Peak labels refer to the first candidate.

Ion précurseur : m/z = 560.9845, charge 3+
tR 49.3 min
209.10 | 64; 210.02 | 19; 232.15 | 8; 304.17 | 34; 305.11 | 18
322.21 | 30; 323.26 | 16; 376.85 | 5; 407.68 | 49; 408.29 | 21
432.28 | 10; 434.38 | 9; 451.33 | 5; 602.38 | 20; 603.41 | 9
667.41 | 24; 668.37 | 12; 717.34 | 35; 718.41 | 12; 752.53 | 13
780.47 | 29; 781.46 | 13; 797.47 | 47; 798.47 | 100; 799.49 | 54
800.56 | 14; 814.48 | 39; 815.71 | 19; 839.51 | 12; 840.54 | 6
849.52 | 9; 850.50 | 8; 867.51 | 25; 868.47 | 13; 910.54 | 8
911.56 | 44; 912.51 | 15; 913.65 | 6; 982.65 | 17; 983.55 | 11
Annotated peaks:
| m/z | ion |
|---|---|
| 432.28 | y4 |
| 602.38 | y6 +GI |
| 717.34 | y7 +N[+0.9840] |
| 814.48 | y8 +P |
| 407.68 | y8^2 |
| 451.33 | y9^2 +S |
| 667.41 | b7 |
| 780.47 | b8 +L |
| 867.51 | b9 +S |
| 434.38 | b9^2 |
| 797.47 | y8-NH3 |
| 849.52 | b9-H2O |
| 603.41 | y6 iso1 |
| 668.37 | b7 iso1 |
| 718.41 | y7 iso1 |
| 781.46 | b8 iso1 |
| 868.47 | b9 iso1 |
Matches:
- IRPVGSGLSPN[+0.9840]GIGLSR [strong]
Theoretical neutral mass: 1679.9319 Da
Error: -0.1 ppm
Intensity explained: 40%
Bond coverage: 6 of 16
From protein: L-galactono-1,4-lactone dehydrogenase, mitochondrial (GLDH, Q9SU56)
Species: Arabidopsis thaliana

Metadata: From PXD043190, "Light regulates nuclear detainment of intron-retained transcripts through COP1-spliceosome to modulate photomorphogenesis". The sample material stems from Arabidopsis thaliana. The sample: genotype: DCS6 overexpression (YFP tag); treatment: immunoprecipitation bait DCS6 (YFP tag). The digestion used trypsin. Acquisition: HCD on Orbitrap Fusion. Low-resolution MS/MS; allow 0.5 m/z on fragment masses.